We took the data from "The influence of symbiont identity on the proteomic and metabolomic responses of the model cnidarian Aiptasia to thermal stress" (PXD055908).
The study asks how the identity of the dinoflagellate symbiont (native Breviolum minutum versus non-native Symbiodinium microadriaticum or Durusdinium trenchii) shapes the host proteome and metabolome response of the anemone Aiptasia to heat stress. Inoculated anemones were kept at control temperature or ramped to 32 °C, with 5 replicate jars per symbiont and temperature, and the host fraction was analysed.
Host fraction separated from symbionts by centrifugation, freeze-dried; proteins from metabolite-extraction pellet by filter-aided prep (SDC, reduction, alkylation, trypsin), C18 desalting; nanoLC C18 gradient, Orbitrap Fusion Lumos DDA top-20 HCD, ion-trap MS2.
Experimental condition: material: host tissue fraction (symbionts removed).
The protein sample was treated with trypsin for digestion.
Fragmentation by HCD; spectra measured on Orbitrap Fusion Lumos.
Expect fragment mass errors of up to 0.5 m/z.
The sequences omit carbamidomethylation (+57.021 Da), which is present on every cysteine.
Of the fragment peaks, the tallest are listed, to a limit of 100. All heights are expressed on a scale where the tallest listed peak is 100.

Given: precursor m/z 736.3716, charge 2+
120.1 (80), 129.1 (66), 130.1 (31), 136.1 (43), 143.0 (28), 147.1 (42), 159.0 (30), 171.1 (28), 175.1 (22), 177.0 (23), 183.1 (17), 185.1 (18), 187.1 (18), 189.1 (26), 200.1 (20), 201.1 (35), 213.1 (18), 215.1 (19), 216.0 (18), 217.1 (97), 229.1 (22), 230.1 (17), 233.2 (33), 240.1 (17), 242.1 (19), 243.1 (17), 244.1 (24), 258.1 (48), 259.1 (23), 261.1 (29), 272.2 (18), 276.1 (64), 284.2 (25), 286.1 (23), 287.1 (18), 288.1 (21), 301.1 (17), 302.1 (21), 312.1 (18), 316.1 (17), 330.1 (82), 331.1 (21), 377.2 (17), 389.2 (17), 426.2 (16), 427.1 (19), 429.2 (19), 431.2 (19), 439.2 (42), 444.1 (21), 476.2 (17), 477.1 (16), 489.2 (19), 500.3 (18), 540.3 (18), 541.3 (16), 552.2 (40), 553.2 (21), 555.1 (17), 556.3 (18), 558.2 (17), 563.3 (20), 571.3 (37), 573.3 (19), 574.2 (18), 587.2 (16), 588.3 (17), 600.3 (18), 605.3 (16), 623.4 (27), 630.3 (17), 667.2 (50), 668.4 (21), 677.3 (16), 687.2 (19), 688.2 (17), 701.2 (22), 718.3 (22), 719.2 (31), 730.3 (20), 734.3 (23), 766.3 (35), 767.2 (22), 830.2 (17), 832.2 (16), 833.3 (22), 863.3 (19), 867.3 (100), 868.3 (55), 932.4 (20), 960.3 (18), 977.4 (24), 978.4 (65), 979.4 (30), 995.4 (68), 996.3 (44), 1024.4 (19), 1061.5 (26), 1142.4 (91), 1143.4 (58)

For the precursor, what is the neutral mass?
Neutral mass = 2 × (m/z − 1.00728) = 1470.729 Da.

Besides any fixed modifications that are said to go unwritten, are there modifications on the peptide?
No, nothing to report.

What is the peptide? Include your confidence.
#1 TDIFQTVDLYEK (prob. 99%)

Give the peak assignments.
867.3 is y7; 217.1 is b2; 1142.4 is y9; 330.1 is b3; 120.1 is imm. F; 995.4 is y8; 129.1 is y1-H2O; 276.1 is y2; 1143.4 is y9 13C; 868.3 is y7 13C; 667.2 is y5; 996.3 is y8 13C; 136.1 is imm. Y; 439.2 is y3; 147.1 is y1; 552.2 is y4; 766.3 is y6; 189.1 is a2; 767.2 is y6 13C; 668.4 is y5 13C; 302.1 is a3; 312.1 is b3-H2O; 588.3 is b5-NH3; 587.2 is b5-H2O; 605.3 is b5

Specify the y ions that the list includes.
y1, y2, y3, y4, y5, y6, y7, y8 and y9.